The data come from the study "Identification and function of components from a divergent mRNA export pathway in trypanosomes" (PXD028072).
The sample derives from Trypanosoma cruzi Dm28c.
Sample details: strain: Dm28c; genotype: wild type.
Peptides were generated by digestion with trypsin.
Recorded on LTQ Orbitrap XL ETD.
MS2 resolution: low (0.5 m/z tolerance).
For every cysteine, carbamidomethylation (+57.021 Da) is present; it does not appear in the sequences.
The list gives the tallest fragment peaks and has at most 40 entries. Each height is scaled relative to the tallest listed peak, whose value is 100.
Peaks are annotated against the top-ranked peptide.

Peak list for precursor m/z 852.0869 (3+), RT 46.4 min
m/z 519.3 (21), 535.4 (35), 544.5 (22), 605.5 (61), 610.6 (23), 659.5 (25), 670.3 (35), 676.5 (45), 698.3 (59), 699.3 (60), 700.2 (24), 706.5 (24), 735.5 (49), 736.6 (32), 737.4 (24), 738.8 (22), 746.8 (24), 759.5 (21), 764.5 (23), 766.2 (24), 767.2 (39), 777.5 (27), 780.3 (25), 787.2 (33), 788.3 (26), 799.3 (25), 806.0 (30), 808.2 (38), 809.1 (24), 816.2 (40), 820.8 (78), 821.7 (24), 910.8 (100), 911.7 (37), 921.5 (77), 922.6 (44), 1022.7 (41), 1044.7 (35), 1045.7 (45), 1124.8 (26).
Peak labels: [(605.5, "y5"), (610.6, "y12-H2O^2+"), (659.5, "b11^2+"), (676.5, "y6"), (735.5, "b6"), (759.5, "y7-H2O"), (767.2, "b13^2+"), (777.5, "y7"), (910.8, "y17^2+"), (921.5, "y9"), (922.6, "y9 M+1"), (1022.7, "y10"), (1044.7, "b9")]
Ranked matches:
* AEKDQYPLVCINTTSGTASEITR (highly likely)
Precursor mass error: +0.3 ppm | Backbone bonds with an ion: 8 of 22 | Protein: Alcohol dehydrogenase 4 (TCDM_02375, V5BRQ8) | Protein positions: 135-157 | Taxon: Trypanosoma cruzi | Order not shown by the fragments: A1-Y6, P7-V9, C10-I11, N12-T13, S15-G16, S19-R23